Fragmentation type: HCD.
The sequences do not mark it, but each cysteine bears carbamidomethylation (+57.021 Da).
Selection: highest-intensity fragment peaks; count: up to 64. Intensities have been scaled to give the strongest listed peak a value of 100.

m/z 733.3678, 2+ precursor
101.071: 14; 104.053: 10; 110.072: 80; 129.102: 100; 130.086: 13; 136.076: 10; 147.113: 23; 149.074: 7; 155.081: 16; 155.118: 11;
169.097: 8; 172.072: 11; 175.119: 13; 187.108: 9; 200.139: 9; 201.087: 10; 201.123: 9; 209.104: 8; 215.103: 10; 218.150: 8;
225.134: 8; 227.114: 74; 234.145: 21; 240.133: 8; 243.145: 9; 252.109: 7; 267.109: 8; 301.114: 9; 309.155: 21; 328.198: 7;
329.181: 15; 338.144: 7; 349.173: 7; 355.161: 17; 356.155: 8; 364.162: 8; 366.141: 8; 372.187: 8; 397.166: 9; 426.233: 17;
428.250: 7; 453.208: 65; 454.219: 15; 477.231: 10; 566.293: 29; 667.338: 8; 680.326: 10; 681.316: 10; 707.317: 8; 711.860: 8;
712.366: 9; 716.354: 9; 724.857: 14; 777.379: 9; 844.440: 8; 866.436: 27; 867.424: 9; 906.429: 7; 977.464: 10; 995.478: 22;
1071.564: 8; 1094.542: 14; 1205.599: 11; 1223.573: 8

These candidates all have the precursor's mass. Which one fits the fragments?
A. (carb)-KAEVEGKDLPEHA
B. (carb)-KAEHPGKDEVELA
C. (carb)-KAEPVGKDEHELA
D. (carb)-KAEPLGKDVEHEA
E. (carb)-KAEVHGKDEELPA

A
The number of matched b and y ions is 11 for A, 5 for B, 4 for C, 5 for D and 6 for E.

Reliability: 99%
Peaks accounted for: 227.114: y2 | 356.155: y3 | 453.208: y4 | 566.293: y5 | 681.316: y6 | 866.436: y8 | 995.478: y9 | 1094.542: y10 | 1223.573: y11 | 243.145: b2 | 372.187: b3 | 209.104: y2-H2O | 338.144: y3-H2O | 977.464: y9-H2O | 225.134: b2-H2O | 355.161: b3-NH3 | 680.326: b12-NH3^2 | 724.857: prec-NH3^2 | 201.087: int. AE | 267.109: int. EH | 364.162: int. PEH | 110.072: imm H